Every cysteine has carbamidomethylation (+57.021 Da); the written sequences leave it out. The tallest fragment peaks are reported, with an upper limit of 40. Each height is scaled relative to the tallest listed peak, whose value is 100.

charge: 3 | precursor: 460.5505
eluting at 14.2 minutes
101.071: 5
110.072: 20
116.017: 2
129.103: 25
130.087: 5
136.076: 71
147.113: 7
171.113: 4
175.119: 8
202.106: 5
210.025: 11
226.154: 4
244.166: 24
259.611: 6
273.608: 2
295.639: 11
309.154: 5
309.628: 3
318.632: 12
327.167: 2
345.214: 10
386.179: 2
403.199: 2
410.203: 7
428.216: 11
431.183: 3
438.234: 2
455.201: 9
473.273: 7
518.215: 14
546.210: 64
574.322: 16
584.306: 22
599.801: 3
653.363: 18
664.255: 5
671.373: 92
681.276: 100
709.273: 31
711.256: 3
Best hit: DGRGCYPTQTPK
Certainty: 99%
Calculated mass: 1378.6299 Da; Bonds covered: 9 of 11; Protein match: IgA-specific serine endopeptidase (ACA1_188350, L8GSH0); Residues whose order the peaks leave open: D1-G2, R3-G4
Matched peaks:
101.071: 5 "Imm-Q"
110.072: 20 "none"
116.017: 2 "none"
129.103: 25 "y(1)-H2O"
130.087: 5 "y(1)-NH3"
136.076: 71 "Imm-Y"
147.113: 7 "y(1)"
171.113: 4 "none"
175.119: 8 "none"
202.106: 5 "none"
210.025: 11 "none"
226.154: 4 "y(2)-H2O"
244.166: 24 "y(2)"
259.611: 6 "none"
273.608: 2 "b(5)++"
295.639: 11 "none"
309.154: 5 "int(PTQ-H2O)"
309.628: 3 "none"
318.632: 12 "none"
327.167: 2 "int(PTQ)"
345.214: 10 "y(3)"
386.179: 2 "b(4)"
403.199: 2 "y(10)+++"
410.203: 7 "none"
428.216: 11 "int(PTQT)"
431.183: 3 "int(GRGC)"
438.234: 2 "none"
455.201: 9 "none"
473.273: 7 "y(4)"
518.215: 14 "b(9)++"
546.210: 64 "b(5)"
574.322: 16 "y(5)"
584.306: 22 "none"
599.801: 3 "none"
653.363: 18 "y(6)-H2O"
664.255: 5 "none"
671.373: 92 "y(6)"
681.276: 100 "a(6)"
709.273: 31 "b(6)"
711.256: 3 "none"

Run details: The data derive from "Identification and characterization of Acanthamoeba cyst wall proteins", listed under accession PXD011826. Source species: Acanthamoeba castellanii str. Neff. Cysts bead-beaten, cyst walls purified on Percoll gradient and membrane filtration, reduced, alkylated, trypsin or chymotrypsin digestion; C18 nanoUPLC, 2-40% ACN gradient 40 or 90 min, Q Exactive or Q Exactive HF, data-dependent. Proteolytic enzyme: trypsin.